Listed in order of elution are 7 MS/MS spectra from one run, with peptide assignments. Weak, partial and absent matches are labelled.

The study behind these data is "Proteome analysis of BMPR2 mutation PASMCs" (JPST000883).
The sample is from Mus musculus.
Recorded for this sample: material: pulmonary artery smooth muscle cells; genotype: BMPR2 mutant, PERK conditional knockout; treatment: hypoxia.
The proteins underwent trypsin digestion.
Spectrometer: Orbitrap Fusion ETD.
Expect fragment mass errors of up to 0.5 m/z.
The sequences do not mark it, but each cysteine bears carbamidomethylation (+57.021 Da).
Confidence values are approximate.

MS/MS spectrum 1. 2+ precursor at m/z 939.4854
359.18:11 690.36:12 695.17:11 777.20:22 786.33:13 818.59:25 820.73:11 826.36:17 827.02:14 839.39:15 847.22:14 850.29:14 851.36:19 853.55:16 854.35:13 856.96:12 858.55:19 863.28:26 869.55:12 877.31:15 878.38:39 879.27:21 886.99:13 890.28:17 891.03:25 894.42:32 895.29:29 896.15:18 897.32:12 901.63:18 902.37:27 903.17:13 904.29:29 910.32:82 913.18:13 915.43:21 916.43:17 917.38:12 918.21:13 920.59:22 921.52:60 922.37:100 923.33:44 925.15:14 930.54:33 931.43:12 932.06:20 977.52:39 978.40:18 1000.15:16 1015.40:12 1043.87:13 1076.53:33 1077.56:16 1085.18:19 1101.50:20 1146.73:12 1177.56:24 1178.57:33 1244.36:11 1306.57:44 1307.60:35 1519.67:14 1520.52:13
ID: LLCGKETVVTSTTEPSR
Estimated confidence: 0.99
Calculated mass: 1876.9564 Da; Error: -0.1 ppm; Intensity explained: 28%; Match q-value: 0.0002
Assignments:
y12: 1306.57
y8: 878.38
y9: 977.52
y12 iso1: 1307.60
parent-H2O^2: 930.54
y10: 1076.53
y11: 1177.56
y7: 777.20
y8 iso1: 879.27
b10: 1101.50
y9 iso1: 978.40
y15^2: 826.36
y10 iso1: 1077.56
b14: 1519.67
b14 iso1: 1520.52
y6: 690.36
y3 or a3: 359.18

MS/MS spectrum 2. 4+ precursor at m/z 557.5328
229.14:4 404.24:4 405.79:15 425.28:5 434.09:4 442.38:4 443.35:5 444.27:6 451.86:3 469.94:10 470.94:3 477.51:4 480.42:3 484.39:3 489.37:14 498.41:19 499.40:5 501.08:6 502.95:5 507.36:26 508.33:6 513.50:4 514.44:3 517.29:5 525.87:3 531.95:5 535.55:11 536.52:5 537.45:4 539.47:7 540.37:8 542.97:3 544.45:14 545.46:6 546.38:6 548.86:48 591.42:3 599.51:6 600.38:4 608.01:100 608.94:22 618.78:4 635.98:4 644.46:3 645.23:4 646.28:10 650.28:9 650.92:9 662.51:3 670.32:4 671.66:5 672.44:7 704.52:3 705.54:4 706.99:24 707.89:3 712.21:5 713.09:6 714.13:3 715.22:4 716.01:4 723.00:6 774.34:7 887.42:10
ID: SAHGTLGSSSQPLFEPQAEKR
Estimated confidence: 0.90
Calculated mass: 2226.1029 Da; Error: -0.4 ppm; Intensity explained: 32%; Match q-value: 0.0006
Assignments:
y10^2: 608.01
b11^2: 507.36
b11-H2O^2: 498.41
y10^3: 405.79
y14^3: 535.55
y16^2: 887.42

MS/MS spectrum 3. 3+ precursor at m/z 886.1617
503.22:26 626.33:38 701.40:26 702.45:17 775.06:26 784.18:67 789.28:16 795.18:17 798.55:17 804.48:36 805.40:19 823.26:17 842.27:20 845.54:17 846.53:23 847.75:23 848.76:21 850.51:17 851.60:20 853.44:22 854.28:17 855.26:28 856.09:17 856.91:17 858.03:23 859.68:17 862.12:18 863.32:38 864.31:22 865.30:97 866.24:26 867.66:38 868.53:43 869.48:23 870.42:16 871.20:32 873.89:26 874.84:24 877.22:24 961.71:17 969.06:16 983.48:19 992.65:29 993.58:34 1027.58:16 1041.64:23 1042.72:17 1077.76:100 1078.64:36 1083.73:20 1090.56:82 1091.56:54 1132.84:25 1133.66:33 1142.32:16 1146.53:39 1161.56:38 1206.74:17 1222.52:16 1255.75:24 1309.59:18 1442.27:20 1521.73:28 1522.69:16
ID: VFKQPSKPEIVNKAPFLETDQLK
Estimated confidence: 0.90
Calculated mass: 2655.4636 Da; Error: -0.1 ppm; Intensity explained: 32%; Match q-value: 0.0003
Assignments:
y19^2 or b19^2: 1077.76
y9: 1090.56
b14^2: 784.18
y9 iso1: 1091.56
y10: 1161.56
y21^3: 804.48
y8: 993.58
b14-H2O^2: 775.06
y4 or b4: 503.22
b22^2: 1255.75
b9: 1041.64
y7: 846.53
y22^3: 853.44
b9 iso1: 1042.72

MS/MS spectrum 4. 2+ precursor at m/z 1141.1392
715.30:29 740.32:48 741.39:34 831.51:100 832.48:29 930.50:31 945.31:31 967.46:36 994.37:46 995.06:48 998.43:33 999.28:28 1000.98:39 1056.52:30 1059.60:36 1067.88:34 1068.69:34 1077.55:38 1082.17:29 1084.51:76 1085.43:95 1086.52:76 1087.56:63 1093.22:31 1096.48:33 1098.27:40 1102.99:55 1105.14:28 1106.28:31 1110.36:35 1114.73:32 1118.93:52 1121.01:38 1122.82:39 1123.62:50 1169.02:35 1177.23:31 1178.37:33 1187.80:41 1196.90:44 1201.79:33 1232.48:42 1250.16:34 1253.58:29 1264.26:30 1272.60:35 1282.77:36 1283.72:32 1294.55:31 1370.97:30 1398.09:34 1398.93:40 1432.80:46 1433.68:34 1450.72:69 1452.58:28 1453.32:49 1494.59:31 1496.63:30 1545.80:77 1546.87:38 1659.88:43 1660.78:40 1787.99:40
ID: GVHTVKNPENFKVPLDVIFK
Estimated confidence: 0.90
Calculated mass: 2280.2630 Da; Error: +0.4 ppm; Intensity explained: 16%; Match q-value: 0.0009
Assignments:
y7: 831.51
y13: 1545.80
b13: 1450.72
y14: 1659.88
y15: 1787.99
y13 iso1: 1546.87
y8: 930.50
y7 iso1: 832.48

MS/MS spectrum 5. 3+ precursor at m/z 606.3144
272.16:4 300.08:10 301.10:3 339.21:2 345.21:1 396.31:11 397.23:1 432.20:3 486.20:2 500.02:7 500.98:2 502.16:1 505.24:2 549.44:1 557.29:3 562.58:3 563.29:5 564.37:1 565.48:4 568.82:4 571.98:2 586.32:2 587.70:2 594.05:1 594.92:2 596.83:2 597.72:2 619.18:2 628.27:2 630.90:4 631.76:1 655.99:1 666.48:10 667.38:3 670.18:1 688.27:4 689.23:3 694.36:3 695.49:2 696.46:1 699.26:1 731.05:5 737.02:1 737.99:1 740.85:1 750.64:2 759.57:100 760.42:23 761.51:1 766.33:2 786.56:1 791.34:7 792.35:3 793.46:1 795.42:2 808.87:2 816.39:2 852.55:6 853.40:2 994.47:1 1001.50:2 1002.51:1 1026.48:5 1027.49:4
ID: LWGEAMKPLPMMSGLR
Estimated confidence: 0.99
Calculated mass: 1815.9198 Da; Error: +0.9 ppm; Intensity explained: 64%; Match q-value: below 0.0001
Assignments:
y14^2: 759.57
y7^2: 396.31
b2: 300.08
y12^2: 666.48
y7: 791.34
y15^2: 852.55
y13^2: 731.05
b9: 1026.48
y5: 563.29
y10^2: 565.48
y11^2: 630.90
a2: 272.16
b6: 688.27
y4: 432.20
y7 iso1: 792.35
y6: 694.36
b5: 557.29
b7: 816.39
y6 iso1: 695.49
y5 iso1: 564.37

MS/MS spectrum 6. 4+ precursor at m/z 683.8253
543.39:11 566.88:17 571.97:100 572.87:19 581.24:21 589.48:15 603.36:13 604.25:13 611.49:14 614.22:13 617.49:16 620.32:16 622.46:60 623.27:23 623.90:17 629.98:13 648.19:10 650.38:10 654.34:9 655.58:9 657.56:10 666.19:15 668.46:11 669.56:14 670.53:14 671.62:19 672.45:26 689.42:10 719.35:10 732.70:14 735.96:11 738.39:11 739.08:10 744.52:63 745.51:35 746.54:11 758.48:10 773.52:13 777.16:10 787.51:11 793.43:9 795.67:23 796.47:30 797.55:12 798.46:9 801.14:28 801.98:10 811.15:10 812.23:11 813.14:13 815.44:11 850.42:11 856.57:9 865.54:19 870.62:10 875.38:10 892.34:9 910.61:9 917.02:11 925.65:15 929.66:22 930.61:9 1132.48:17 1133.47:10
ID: EGAFDGAAGVQELMLTGNQLETMHGR
Estimated confidence: 0.90
Calculated mass: 2731.2694 Da; Error: +1.0 ppm; Intensity explained: 32%; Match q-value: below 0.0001
Assignments:
y10^2: 571.97
y13^2: 744.52
y11^2: 622.46
y14^2: 801.14
y16^2: 929.66
y15^2: 865.54
b12: 1132.48
b8: 719.35
b12 iso1: 1133.47
b10: 875.38
b7: 648.19

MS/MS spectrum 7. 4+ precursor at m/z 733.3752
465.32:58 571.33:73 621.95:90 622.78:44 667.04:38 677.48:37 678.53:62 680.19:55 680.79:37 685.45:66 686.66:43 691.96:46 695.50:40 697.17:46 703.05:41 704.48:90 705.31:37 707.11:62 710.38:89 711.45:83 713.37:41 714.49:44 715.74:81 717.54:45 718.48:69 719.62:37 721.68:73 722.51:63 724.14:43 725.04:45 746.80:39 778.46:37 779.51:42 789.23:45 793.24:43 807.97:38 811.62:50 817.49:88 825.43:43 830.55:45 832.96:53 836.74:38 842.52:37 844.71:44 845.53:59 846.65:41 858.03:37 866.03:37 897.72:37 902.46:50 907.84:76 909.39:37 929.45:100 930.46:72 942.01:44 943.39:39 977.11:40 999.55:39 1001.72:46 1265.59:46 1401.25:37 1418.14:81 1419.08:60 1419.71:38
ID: SGVISDNELQQALSNGTWTPFNPVTVR
Estimated confidence: 0.60
Assignments:
y8: 929.45
y5: 571.33
y8 iso1: 930.46
y6: 685.45
b13^2: 678.53
b19^2: 1001.72
b17^2: 858.03